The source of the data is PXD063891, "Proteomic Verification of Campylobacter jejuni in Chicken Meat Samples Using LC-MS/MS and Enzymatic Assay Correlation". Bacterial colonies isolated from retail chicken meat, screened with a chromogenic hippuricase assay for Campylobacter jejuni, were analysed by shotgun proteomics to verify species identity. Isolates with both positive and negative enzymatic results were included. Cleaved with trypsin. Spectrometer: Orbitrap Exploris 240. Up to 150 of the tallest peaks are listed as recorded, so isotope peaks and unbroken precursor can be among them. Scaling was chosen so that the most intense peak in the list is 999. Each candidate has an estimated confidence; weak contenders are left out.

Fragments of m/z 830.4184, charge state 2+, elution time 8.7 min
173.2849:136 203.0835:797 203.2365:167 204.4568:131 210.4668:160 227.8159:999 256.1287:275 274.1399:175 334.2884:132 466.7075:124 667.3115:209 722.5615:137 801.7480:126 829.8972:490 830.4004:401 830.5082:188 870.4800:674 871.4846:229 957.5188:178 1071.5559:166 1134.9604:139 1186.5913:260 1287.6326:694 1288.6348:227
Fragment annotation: 870.4800 y9, 957.5188 y10 +S, 1071.5559 y11 +N, 1186.5913 y12 +D, 1287.6326 y13 +T, 274.1399 b3 +TAT, 256.1287 b3-H2O, 871.4846 y9 M+1, 1288.6348 y13 M+1
Likeliest peptide: TATVTDNSPAQGTALGR 0.90
Mods: none | Elemental formula: C67H114N22O27 | Theoretical neutral mass: 1658.8224 Da | Error: -0.1 ppm | Share of listed intensity explained: 40% | Measured neutral mass: 1658.822 Da | Order not fixed by the main ion series: T1-T3, P9-R17